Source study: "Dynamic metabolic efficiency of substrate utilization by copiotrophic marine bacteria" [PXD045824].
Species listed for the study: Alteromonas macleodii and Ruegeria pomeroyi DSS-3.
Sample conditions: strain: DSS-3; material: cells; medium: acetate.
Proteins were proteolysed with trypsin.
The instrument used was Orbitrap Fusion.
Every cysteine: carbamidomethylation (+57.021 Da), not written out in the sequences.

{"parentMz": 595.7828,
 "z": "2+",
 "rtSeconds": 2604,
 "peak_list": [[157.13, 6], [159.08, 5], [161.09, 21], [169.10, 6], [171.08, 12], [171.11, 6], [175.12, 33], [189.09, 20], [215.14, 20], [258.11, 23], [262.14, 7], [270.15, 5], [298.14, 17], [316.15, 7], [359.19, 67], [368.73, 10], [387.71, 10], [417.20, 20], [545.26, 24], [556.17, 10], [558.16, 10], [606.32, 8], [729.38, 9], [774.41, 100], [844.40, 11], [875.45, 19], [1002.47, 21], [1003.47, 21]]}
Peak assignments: y3 = 359.19, y5 = 545.26, b3-H2O = 258.11, y10 iso1 = 1003.47, a2 = 161.09, y10 = 1002.47, b2 = 189.09, b2-H2O = 171.08, y7 = 729.38, y2 = 262.14, int LG = 171.11, int SA = 159.08
First choice: STSADALGEPDK
Match confidence: almost certain
Not ruled out: none
Mods: none
Molecular formula: C48H79N13O22
Intensity explained: 45%
Cleavages seen: 5 of 11
Protein match: Transglycosylase, Slt family (SPO3555, Q5LMK8)
Protein positions: 265-276
Taxon: Ruegeria pomeroyi
Neutral mass: 1189.551 Da
Likely interfering peptide: DSITPATTGATR/2 at m/z 595.80, with y1 = 175.12, b3 = 316.15, b4 = 417.20, y6 = 606.32, y8 = 774.41, y9 = 875.45